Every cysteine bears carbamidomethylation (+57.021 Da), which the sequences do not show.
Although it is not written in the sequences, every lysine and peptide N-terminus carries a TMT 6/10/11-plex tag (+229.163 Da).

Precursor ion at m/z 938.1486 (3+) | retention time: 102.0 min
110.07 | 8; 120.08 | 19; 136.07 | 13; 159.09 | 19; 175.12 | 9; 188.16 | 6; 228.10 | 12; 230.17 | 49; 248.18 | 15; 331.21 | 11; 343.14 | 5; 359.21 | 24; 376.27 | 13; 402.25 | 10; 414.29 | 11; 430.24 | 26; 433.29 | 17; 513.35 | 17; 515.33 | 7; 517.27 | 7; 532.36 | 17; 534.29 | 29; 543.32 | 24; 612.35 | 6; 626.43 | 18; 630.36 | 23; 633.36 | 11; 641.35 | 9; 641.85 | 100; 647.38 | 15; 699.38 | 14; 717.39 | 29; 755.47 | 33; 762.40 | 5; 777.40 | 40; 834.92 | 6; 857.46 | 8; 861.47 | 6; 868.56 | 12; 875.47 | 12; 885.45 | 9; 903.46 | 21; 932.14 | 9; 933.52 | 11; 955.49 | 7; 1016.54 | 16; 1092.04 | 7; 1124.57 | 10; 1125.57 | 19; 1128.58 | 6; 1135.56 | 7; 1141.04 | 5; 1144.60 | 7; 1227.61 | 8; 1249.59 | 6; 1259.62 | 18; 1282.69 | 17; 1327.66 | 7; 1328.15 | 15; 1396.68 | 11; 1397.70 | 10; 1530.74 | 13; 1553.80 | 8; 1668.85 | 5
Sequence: EALSSWLQDGVDGFQFRDVGK (99%)
Theoretical neutral mass: 2811.4597 Da
Precursor error: -12.7 ppm
Intensity explained: 68%
Bond coverage: 15 of 20
Protein: Amino acid transporter heavy chain SLC3A2 (Slc3a2, P10852)
Location: 226-246
Identified fragments: [(120.08, "imm(F)"), (159.09, "imm(W)"), (230.17, "intact tag"), (331.21, "a1"), (359.21, "b1"), (376.27, "y1"), (402.25, "y5^2"), (430.24, "b2"), (433.29, "y2"), (515.33, "a3"), (532.36, "y3"), (543.32, "b3"), (612.35, "b4-H2O"), (630.36, "b4"), (641.85, "y9^2"), (647.38, "y4"), (699.38, "b5-H2O"), (717.39, "b5"), (777.40, "y12^2"), (834.92, "y13^2"), (875.47, "a6"), (885.45, "b6-H2O"), (903.46, "b6"), (932.14, "precursor-H2O^3"), (933.52, "y6-NH3"), (955.49, "y15^2"), (1016.54, "b7"), (1092.04, "y17^2"), (1135.56, "y18^2"), (1141.04, "b18^2"), (1144.60, "b8"), (1227.61, "y20^2"), (1259.62, "b9"), (1282.69, "y9"), (1397.70, "b11-H2O"), (1530.74, "b12"), (1553.80, "y12")]

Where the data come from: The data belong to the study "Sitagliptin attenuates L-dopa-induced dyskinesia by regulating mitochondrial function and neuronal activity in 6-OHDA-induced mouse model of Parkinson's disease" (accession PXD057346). Organism of origin: Mus musculus. Experimental condition: run type: fraction series; material: striatum; mixed conditions: vehicle + L-dopa and sitagliptin + L-dopa; fraction: fraction 11. The proteins were cleaved with trypsin. Acquisition: HCD on Orbitrap Exploris 240.